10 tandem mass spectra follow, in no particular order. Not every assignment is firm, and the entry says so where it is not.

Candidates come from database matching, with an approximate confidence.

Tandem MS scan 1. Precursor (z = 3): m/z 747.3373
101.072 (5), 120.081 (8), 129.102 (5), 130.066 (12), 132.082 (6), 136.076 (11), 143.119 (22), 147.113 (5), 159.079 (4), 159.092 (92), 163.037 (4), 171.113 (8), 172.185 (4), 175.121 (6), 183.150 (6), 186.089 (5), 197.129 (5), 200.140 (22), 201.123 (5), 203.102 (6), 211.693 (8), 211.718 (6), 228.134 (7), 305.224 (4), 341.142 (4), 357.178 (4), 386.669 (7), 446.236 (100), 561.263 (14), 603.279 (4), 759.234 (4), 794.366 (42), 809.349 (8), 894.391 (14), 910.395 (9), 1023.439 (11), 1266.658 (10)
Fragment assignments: 175.121 [y1], 446.236 [y4], 561.263 [y5], 894.391 [y8], 1023.439 [y9], 171.113 [b2], 228.134 [b3], 357.178 [b4], 143.119 [a2], 200.140 [a3], 186.089 [internal NA], 203.102 [internal TT], 101.072 [imm Q], 159.092 [imm W]
Peptide candidates:
1. GLGEM(+15.99)NATQLWETTMDPSSR - 0.50
2. GLGEMNATQLWETTM(+15.99)DPSSR - 0.35
The site of the modification is ambiguous.

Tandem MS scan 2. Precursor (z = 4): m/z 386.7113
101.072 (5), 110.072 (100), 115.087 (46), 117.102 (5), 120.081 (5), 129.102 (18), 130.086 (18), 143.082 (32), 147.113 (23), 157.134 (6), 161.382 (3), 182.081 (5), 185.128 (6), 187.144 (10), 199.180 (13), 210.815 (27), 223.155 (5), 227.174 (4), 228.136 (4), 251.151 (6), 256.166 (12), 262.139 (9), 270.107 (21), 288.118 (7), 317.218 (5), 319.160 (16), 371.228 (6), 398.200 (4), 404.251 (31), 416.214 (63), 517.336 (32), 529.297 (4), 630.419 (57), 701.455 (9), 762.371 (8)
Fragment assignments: 147.113 [y1], 262.139 [y2], 319.160 [y3], 416.214 [y4], 529.297 [y5], 228.136 [b2], 129.102 [y1-H2O], 130.086 [y1-NH3], 398.200 [y4-H2O], 270.107 [internal PGD], 101.072 [imm Q], 110.072 [imm H]
Peptide candidates:
1. VQTLHGEIHIPGDK - 0.90
Elemental formula: C68H110N20O21 | Bonds covered: 6 of 13 | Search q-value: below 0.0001

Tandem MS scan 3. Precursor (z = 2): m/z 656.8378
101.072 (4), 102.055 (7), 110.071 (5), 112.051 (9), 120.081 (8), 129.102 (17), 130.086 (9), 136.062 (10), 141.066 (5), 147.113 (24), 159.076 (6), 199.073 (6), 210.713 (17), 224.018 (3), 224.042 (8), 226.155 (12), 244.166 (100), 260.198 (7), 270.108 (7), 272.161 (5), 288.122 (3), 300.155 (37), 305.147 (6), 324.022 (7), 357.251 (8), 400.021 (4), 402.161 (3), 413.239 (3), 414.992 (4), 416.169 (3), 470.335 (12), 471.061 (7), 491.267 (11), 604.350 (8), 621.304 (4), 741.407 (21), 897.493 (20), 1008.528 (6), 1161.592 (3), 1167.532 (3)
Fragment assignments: 147.113 [y1], 260.198 [y2], 491.267 [y4], 604.350 [y5], 741.407 [y6], 897.493 [y8], 159.076 [b2], 288.122 [b3], 416.169 [b4], 129.102 [y1-H2O], 130.086 [y1-NH3], 1008.528 [y9-NH3], 141.066 [b2-H2O], 270.108 [b3-H2O], 402.161 [internal SEQG], 101.072 [imm Q], 102.055 [imm E], 110.071 [imm H]
Peptide candidates:
1. ASEQGVHLGC[+71.0371]LK - 0.90

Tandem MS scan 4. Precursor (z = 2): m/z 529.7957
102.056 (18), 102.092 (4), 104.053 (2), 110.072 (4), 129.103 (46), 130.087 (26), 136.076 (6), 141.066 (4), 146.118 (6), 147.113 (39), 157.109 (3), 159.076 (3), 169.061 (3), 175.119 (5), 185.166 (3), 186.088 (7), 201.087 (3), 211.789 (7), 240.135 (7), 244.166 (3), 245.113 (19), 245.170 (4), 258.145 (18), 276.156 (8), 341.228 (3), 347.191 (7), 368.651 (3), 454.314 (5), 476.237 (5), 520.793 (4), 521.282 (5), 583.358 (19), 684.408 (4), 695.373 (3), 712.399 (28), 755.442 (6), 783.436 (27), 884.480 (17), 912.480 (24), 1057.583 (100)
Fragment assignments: 147.113 [y1], 276.156 [y2], 347.191 [y3], 476.237 [y4], 341.228 [b3], 454.314 [b4], 583.358 [b5], 712.399 [b6], 783.436 [b7], 912.480 [b8], 129.103 [y1-H2O], 130.087 [y1-NH3], 258.145 [y2-H2O], 884.480 [y8-H2O], 695.373 [b6-NH3], 684.408 [a6], 755.442 [a7], 520.793 [prec-H2O²⁺], 521.282 [prec-NH3²⁺], 201.087 [internal EA], 102.056 [imm E]
Peptide candidates:
1. RALIEEAEK - 0.99
Elemental formula: C45H79N13O16 | Bonds covered: 6 of 8 | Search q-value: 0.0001

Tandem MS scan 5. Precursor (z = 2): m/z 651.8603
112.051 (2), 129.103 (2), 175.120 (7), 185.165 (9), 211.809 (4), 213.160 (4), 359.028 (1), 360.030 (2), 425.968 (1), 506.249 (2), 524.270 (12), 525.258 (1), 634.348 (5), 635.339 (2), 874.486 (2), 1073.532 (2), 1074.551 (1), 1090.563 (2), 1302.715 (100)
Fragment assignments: 175.120 [y1], 874.486 [y9], 1090.563 [y11], 213.160 [b2], 1073.532 [y11-NH3], 185.165 [a2], 1302.715 [prec]
Peptide candidates:
1. IVSESGIGAGTRR - 0.90
Elemental formula: C53H95N19O19 | Bonds covered: 3 of 12 | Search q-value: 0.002

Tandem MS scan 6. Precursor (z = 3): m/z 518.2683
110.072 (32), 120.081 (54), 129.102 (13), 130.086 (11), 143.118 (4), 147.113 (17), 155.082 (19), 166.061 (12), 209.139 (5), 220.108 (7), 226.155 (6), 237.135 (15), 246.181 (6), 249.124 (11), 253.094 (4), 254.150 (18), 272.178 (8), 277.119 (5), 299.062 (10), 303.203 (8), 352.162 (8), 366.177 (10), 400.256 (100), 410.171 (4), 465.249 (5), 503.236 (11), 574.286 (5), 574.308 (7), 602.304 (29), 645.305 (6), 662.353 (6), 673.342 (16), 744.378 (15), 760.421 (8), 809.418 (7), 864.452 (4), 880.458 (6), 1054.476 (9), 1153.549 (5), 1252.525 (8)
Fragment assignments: 147.113 [y1], 246.181 [y2], 303.203 [y3], 400.256 [y4], 662.353 [y6], 809.418 [y7], 880.458 [y8], 237.135 [b2], 352.162 [b3], 465.249 [b4], 602.304 [b5], 673.342 [b6], 744.378 [b7], 1153.549 [b10], 129.102 [y1-H2O], 130.086 [y1-NH3], 645.305 [b12-H2O²⁺], 209.139 [a2], 574.308 [a5], 155.082 [internal PG], 253.094 [internal HD], 254.150 [internal PGV], 366.177 [internal HDL], 410.171 [internal FFD], 503.236 [internal HDLH], 110.072 [imm H], 120.081 [imm F]
Peptide candidates:
1. VHDLHAAFFDPGVK - 0.99
Elemental formula: C73H105N19O19 | Bonds covered: 11 of 13 | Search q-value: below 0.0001

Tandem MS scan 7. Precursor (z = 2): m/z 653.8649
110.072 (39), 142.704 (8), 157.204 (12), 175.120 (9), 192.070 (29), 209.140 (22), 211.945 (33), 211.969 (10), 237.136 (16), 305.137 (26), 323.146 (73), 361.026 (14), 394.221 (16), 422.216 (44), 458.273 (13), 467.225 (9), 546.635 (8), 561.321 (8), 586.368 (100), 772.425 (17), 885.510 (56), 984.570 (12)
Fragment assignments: 586.368 [y5], 772.425 [y7], 885.510 [y8], 984.570 [y9], 561.321 [y10²⁺], 323.146 [b3], 422.216 [b4], 305.137 [b3-H2O], 110.072 [imm H]
Peptide candidates:
1. GQHVIADPSVRK - 0.90
Elemental formula: C56H95N19O17 | Bonds covered: 5 of 11 | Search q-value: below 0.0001

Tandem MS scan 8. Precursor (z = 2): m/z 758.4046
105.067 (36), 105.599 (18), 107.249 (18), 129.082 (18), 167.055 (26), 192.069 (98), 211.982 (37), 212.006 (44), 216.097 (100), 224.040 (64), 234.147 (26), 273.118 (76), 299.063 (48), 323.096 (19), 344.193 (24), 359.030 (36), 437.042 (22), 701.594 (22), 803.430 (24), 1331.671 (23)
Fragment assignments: 234.147 [y2], 803.430 [y8], 216.097 [b2], 273.118 [b3]
Peptide candidates:
1. SQGVEIVAVNVGESK - 0.90
Elemental formula: C64H110N18O24 | Bonds covered: 4 of 14 | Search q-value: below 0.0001

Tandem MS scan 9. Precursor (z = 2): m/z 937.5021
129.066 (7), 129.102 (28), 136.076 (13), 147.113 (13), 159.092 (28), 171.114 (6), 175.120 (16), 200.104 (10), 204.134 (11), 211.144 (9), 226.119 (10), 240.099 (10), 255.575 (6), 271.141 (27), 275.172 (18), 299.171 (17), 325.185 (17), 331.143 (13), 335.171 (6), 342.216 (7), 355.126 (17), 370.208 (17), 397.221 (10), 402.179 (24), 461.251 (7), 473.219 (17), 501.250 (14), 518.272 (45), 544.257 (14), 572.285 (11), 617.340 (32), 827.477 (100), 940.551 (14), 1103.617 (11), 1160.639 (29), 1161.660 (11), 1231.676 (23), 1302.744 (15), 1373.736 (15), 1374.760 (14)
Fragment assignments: 147.113 [y1], 204.134 [y2], 275.172 [y3], 461.251 [y4], 518.272 [y5], 617.340 [y6], 827.477 [y8], 940.551 [y9], 1103.617 [y10], 1160.639 [y11], 1231.676 [y12], 1373.736 [y14], 171.114 [b2], 299.171 [b4], 370.208 [b5], 501.250 [b6], 572.285 [b7], 129.102 [y1-H2O], 342.216 [a5], 129.066 [internal AG], 200.104 [internal AAG], 211.144 [internal IP], 271.141 [internal AAGA], 331.143 [internal AGAM], 136.076 [imm Y], 159.092 [imm W]
Peptide candidates:
1. VAAGAMAAAGYIPIVGWAGK - 0.99
Elemental formula: C87H136N22O22S | Bonds covered: 16 of 19 | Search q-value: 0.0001

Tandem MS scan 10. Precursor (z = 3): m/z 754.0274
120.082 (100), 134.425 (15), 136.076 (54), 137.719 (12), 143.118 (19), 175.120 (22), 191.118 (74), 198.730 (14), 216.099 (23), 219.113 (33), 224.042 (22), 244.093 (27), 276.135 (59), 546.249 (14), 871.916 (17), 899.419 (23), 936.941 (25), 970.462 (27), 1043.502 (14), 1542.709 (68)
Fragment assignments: 175.120 [y1], 899.419 [y7], 970.462 [y8], 1542.709 [y13], 871.916 [y15²⁺], 219.113 [b2], 276.135 [b3], 191.118 [a2], 216.099 [internal EN-CO], 244.093 [internal EN], 120.082 [imm F]
Peptide candidates:
1. AFGLETVSENELAHSEEELR - 0.90
Elemental formula: C96H150N26O37 | Bonds covered: 7 of 19 | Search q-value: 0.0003

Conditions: Organism of origin: Bacillus subtilis subsp. subtilis str. 168. B. subtilis 168 cells crosslinked in cell with DSSO or untreated, lysed, native size-exclusion co-fractionation, trypsin digestion, C18 cleanup; label-free LC-MS/MS on Q Exactive HF with Ultimate 3000, 90 min gradient; MaxQuant peak lists. The sample was digested using trypsin.